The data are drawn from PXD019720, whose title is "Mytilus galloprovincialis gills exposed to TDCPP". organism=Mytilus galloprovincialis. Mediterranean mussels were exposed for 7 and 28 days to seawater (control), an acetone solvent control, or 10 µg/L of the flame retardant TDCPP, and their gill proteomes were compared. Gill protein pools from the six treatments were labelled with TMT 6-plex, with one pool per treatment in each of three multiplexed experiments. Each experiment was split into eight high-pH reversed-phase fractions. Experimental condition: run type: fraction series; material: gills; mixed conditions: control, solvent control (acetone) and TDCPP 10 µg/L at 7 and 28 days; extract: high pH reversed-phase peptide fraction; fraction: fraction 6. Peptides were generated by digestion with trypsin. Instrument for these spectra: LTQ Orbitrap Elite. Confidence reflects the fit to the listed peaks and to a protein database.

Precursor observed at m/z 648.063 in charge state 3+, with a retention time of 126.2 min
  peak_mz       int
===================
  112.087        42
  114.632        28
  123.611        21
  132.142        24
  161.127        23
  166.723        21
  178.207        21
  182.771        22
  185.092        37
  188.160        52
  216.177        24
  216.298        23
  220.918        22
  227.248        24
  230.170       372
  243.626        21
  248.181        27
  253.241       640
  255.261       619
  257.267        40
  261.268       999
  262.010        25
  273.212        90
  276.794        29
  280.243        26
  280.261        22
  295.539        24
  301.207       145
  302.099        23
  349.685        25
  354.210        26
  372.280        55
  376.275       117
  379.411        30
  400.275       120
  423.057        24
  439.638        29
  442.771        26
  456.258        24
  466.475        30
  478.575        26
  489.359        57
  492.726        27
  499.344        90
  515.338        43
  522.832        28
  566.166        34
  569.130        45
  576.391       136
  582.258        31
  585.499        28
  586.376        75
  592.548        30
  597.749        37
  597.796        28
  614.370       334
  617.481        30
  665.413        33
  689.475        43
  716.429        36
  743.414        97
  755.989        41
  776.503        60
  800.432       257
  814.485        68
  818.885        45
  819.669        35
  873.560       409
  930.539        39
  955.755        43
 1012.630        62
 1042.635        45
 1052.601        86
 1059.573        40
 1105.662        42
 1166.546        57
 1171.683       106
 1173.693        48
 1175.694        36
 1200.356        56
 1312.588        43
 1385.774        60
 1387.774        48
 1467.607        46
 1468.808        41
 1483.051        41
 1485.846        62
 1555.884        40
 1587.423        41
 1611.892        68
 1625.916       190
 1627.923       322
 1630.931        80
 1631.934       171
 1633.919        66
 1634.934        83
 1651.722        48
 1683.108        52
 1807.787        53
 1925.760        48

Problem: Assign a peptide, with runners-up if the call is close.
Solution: [+229.1629]-AVVDEGLRPSLSLK[+229.1629] (confidence 99%)

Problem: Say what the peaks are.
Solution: 376.28 = y1, 489.36 = y2, 576.39 = y3, 689.48 = y4, 776.50 = y5, 873.56 = y6, 515.34 = y7++, 301.21 = b1, 400.28 = b2, 499.34 = b3, 614.37 = b4, 743.41 = b5, 800.43 = b6, 1012.63 = y7-NH3, 1052.60 = b8-NH3, 273.21 = a1, 372.28 = a2, 586.38 = a4, 302.10 = internal DEG, 456.26 = internal EGLR, 112.09 = imm. R-NH3, 230.17 = intact tag

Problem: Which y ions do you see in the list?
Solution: y1, y2, y3, y4, y5, y6 and y7.